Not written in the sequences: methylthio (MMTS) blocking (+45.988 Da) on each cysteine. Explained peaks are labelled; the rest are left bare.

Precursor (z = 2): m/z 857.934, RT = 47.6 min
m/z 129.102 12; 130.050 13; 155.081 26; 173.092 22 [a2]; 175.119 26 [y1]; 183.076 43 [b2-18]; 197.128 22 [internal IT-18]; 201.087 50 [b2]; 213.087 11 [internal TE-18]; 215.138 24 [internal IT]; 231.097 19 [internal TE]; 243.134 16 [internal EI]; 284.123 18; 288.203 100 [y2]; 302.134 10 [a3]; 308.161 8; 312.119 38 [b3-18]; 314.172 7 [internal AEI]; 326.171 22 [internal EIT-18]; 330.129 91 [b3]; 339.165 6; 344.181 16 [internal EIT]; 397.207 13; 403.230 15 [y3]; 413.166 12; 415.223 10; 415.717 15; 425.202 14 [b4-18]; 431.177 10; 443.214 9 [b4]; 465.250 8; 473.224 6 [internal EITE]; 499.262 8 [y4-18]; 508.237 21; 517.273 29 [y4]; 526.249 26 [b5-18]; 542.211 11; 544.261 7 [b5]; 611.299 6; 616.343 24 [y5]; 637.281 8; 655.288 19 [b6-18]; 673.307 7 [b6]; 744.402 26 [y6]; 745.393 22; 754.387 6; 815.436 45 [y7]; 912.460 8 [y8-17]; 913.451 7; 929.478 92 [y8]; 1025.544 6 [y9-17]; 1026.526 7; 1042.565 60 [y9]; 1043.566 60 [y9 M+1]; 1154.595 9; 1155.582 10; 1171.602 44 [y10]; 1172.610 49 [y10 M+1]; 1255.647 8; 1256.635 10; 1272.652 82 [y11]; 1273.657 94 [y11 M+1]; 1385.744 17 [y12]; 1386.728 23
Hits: {"EAEITELNAQVNDLR": "high"}
Theoretical neutral mass: 1713.8533 Da
Intensity explained: 81%
Observed mass: 1713.853 Da

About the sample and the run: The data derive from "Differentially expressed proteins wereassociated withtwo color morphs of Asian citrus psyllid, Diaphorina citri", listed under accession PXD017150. The sample comes from Diaphorina citri. Enzymatic digestion was performed using trypsin. Instrument of acquisition: Q Exactive.